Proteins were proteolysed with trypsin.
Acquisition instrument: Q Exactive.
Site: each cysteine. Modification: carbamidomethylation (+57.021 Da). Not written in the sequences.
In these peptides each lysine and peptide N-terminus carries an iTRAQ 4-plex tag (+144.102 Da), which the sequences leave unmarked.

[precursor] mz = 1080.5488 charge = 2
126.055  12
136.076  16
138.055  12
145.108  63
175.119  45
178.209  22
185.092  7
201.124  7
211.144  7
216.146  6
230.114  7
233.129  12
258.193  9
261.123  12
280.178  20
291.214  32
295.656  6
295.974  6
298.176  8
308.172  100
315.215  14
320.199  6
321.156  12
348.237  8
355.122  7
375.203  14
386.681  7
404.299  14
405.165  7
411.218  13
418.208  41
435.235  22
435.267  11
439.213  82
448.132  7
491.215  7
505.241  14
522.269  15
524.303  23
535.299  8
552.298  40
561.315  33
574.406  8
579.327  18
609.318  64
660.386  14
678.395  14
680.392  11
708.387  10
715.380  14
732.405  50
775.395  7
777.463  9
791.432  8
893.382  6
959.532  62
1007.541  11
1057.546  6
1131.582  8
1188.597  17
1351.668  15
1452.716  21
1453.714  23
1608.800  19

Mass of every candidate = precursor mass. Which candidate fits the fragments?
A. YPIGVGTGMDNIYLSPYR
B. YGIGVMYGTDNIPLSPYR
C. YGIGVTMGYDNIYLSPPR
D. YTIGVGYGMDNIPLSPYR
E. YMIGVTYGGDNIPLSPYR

Best fit: E
The b and y ions that match come to 4 for A, 7 for B, 5 for C, 8 for D and 15 for E.

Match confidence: 99%
Assignments: b1 = 308.172; b2 = 439.213; b4 = 609.318; tag ion = 145.108; y8 = 959.532; y6 = 732.405; y1 = 175.119; y3-NH3 = 418.208; b3 = 552.298; a3 = 524.303; y13 13C = 1453.714; y3 = 435.235; y13 = 1452.716; a1 = 280.178; y15 = 1608.800; y11 = 1188.597; imm. Y = 136.076; y4 = 522.269; y12 = 1351.668; y6-NH3 = 715.380; y4-NH3 = 505.241; a2 = 411.218; int PY = 261.123; int PY-CO = 233.129; y2-NH3 = 321.156; a5 = 680.392; b5 = 708.387; b6-H2O = 791.432; int PLS = 298.176; y10 = 1131.582; int IP = 211.144; int VT = 201.124; int SP = 185.092